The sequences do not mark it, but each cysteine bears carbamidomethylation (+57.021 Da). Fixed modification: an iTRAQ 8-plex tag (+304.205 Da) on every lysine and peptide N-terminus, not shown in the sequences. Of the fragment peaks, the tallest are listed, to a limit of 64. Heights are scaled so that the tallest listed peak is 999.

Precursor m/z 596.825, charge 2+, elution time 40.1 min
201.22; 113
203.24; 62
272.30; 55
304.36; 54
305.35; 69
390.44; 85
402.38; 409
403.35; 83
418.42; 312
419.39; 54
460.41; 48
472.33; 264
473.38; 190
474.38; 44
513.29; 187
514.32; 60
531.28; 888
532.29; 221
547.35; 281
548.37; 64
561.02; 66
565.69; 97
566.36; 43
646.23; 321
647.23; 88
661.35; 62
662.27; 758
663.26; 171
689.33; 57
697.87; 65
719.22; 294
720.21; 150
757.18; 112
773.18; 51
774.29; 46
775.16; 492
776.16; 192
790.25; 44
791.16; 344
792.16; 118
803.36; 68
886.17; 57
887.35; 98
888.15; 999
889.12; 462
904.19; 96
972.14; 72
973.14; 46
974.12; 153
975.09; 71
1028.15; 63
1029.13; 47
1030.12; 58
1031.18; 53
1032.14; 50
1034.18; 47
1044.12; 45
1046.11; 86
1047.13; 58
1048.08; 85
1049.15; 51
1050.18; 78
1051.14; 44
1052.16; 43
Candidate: LEDELGGR [moderate] / LEDELNR [very weak]
Different peptides fit this precursor.
Neutral mass: 1191.635 Da
Matched peaks for the leading candidate:
201.22; 113 [?]
203.24; 62 [?]
272.30; 55 [?]
304.36; 54 [?]
305.35; 69 [?]
390.44; 85 [?]
402.38; 409 [y4]
403.35; 83 [y4 isotope]
418.42; 312 [b1]
419.39; 54 [b1 isotope]
460.41; 48 [?]
472.33; 264 [?]
473.38; 190 [?]
474.38; 44 [?]
513.29; 187 [y5-18]
514.32; 60 [?]
531.28; 888 [y5]
532.29; 221 [y5 isotope]
547.35; 281 [b2]
548.37; 64 [b2 isotope]
561.02; 66 [?]
565.69; 97 [?]
566.36; 43 [?]
646.23; 321 [y6]
647.23; 88 [y6 isotope]
661.35; 62 [?]
662.27; 758 [b3]
663.26; 171 [b3 isotope]
689.33; 57 [?]
697.87; 65 [?]
719.22; 294 [?]
720.21; 150 [?]
757.18; 112 [y7-18]
773.18; 51 [b4-18]
774.29; 46 [?]
775.16; 492 [y7]
776.16; 192 [y7 isotope]
790.25; 44 [?]
791.16; 344 [b4]
792.16; 118 [b4 isotope]
803.36; 68 [?]
886.17; 57 [?]
887.35; 98 [?]
888.15; 999 [?]
889.12; 462 [?]
904.19; 96 [b5]
972.14; 72 [?]
973.14; 46 [?]
974.12; 153 [?]
975.09; 71 [?]
1028.15; 63 [?]
1029.13; 47 [?]
1030.12; 58 [?]
1031.18; 53 [?]
1032.14; 50 [?]
1034.18; 47 [?]
1044.12; 45 [?]
1046.11; 86 [?]
1047.13; 58 [?]
1048.08; 85 [?]
1049.15; 51 [?]
1050.18; 78 [?]
1051.14; 44 [?]
1052.16; 43 [?]

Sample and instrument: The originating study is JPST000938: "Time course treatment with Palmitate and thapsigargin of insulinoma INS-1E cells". Species sampled: Rattus rattus. Conditions of this sample: material: INS-1E insulinoma cells; strain: INS-1E. Proteins were proteolysed with trypsin. Measured on LTQ Orbitrap Velos (CID). MS2 resolution: low (0.5 m/z tolerance).